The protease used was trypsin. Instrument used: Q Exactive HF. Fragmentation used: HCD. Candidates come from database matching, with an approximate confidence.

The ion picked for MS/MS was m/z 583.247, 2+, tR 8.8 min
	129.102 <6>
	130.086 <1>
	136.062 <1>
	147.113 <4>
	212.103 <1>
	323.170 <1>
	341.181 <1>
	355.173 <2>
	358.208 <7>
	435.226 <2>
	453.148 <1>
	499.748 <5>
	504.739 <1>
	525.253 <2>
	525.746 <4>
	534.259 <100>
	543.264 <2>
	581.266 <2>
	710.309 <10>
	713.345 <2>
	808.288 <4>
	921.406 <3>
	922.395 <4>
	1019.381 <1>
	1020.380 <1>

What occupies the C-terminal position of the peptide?
Lysine, i.e. K.

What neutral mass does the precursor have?
1164.479 Da = 2 × (m/z − 1.00728).

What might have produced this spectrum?
S[Phospho]ERPEEPNK
Probability correct: 99%
Alternatives: none close

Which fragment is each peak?
129.10 y1-H2O | 130.09 y1-NH3 | 147.11 y1 | 212.10 int PN | 341.18 y3-NH3 | 355.17 b3-H3PO4 | 358.21 y3 | 435.23 y7++ | 453.15 b3 | 499.75 y8++ | 534.26 p-H3PO4++ | 581.27 b5-H3PO4 | 710.31 b6-H3PO4 | 713.35 y6 | 808.29 b6 | 921.41 b8-H3PO4 | 1019.38 b8 | 1020.38 b8 13C

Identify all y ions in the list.
y1, y3, y6, y7 and y8.

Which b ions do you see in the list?
b3, b6 and b8.

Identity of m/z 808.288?
m/z: 808.288 | Ion: b6 | Description: the first 6 residues (SERPEE), charge 1+